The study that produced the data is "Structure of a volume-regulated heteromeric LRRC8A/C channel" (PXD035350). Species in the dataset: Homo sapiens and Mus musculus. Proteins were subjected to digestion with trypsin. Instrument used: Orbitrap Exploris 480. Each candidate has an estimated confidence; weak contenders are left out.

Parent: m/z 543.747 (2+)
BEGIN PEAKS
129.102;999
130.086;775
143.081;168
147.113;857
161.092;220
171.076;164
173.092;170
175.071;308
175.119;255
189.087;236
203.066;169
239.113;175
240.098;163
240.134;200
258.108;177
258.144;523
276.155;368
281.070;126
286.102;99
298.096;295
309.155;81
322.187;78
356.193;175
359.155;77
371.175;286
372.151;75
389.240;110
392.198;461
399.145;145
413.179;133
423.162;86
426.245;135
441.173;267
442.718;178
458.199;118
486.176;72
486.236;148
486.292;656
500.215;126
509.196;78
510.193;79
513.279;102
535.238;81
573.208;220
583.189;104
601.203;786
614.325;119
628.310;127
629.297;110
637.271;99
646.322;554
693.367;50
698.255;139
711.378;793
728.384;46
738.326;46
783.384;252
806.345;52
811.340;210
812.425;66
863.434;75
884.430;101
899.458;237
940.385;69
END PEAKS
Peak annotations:
147.11 y1
276.16 y2
389.24 y3
486.29 y4
646.32 y5
783.38 y6
392.20 y6^2
884.43 y7
442.72 y7^2
486.24 y8^2
203.07 b2
441.17 b4
601.20 b5
698.26 b6
811.34 b7
940.39 b8
129.10 y1-H2O
130.09 y1-NH3
258.14 y2-H2O
628.31 y5-H2O
629.30 y5-NH3
286.10 b3-H2O
423.16 b4-H2O
583.19 b5-H2O
175.07 a2
413.18 a4
573.21 a5
535.24 prec-NH3^2
161.09 int(ST-CO)
171.08 int(ST-H2O)
189.09 int(ST)
239.11 int(TH)
298.10 int(HC(+57.02))
371.18 int(C(+57.02)PL)
399.15 int(THC(+57.02))
486.18 int(STHC(+57.02))
500.22 int(C(+57.02)PLE)
Candidate: DSTHC(+57.02)PLEK
Conf.: 0.99
Alternatives: none found
Molecular formula: C44H71N13O17S
Intensity explained: 73%
Backbone bonds with an ion: 8 of 8
Residues whose order the peaks leave open: none